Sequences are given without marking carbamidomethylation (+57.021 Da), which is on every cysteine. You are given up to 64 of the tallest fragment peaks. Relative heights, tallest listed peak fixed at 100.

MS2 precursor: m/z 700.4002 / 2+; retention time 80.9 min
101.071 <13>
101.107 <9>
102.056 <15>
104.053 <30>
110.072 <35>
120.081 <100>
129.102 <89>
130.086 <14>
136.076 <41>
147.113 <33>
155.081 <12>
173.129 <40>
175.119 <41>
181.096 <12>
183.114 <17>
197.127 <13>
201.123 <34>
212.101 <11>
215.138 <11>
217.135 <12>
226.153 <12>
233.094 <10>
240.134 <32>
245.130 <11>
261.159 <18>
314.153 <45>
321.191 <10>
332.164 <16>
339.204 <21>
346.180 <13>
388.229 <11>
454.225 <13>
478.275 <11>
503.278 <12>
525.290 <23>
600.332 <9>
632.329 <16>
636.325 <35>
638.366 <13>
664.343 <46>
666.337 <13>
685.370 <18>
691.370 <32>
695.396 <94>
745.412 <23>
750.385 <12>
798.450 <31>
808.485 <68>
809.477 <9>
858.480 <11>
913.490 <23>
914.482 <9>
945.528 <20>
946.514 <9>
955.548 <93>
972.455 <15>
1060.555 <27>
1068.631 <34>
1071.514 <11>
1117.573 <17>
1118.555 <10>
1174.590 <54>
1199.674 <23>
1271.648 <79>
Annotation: 175.12 is y1; 388.23 is y3; 525.29 is y4; 695.40 is y6; 808.49 is y7; 955.55 is y8; 478.28 is y8++; 1068.63 is y9; 1199.67 is y10; 201.12 is b2; 332.16 is b3; 183.11 is b2-H2O; 314.15 is b3-H2O; 173.13 is a2; 217.14 is int. ML-CO; 233.09 is int. TM; 245.13 is int. ML; 261.16 is int. LF; 346.18 is int. TML; 104.05 is Imm-M; 110.07 is Imm-H; 120.08 is Imm-F
ID: VTMLFLGLHNVR (confidence 0.99)
Formula: C64H106N18O15S | Error: +3.8 ppm | Matched intensity: 46% | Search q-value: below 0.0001 | Protein match: Aspartate--tRNA ligase, cytoplasmic (DARS1, P14868) | Protein positions: 476-487 | Organism: Homo sapiens | Measured neutral mass: 1398.786 Da

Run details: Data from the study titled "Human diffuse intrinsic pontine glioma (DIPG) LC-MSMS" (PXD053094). Material from Homo sapiens was analysed. Peptides were generated by digestion with trypsin. Run on Q Exactive HF, fragmented with HCD.